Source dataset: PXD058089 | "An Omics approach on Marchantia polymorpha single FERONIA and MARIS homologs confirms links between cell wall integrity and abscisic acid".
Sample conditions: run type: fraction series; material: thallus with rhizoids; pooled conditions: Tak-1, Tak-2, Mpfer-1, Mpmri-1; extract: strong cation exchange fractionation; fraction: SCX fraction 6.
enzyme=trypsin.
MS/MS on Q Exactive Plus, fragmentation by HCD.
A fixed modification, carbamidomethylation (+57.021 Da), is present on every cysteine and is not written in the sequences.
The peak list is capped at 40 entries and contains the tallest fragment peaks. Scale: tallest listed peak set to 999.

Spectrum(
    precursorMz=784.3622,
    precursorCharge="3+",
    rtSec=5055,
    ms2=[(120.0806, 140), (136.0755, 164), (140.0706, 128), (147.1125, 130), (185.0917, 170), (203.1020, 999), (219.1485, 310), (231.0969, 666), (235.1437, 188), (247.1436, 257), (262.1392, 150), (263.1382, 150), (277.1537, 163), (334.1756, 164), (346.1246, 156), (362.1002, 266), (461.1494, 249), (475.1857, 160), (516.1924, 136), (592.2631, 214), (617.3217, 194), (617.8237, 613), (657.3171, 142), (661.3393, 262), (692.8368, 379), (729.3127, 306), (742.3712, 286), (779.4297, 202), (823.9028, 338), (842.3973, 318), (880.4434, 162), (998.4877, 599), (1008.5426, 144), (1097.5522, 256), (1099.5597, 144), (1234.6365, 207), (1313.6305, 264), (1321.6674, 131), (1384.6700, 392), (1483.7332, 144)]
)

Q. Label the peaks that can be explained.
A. y1 +K = 147.11; y2 +D = 262.14; y6 = 729.31; y7 +L = 842.40; y9 +GV = 998.49; y10 +V = 1097.55; y12 +SE = 1313.63; y12++ = 657.32; y13 +A = 1384.67; y13++ = 692.84; y14 +V = 1483.73; y14++ = 742.37; y15++ +Y = 823.90; y16++ +L = 880.44; b2 +TE = 231.10; b3 +D = 346.12; b4 +D = 461.15; a2 = 203.10; int. YV-CO = 235.14; int. YV = 263.14; int. LY = 277.15; int. YVA = 334.18; int. DDM = 362.10; int. DDML = 475.19; immonium Y = 136.08

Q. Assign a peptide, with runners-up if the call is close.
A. TEDDMLYVASEVGVLHSNEDK (prob. 0.99)

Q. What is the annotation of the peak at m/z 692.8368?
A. m/z 692.8368 is due to y13++, that is, the last 13 residues (ASEVGVLHSNEDK), charge 2+.

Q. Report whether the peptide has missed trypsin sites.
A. None present.

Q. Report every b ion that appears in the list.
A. b2, b3 and b4.

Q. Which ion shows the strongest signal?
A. Peak at m/z 203.1020, assigned a2: the first 2 residues (TE), charge 1+, minus CO.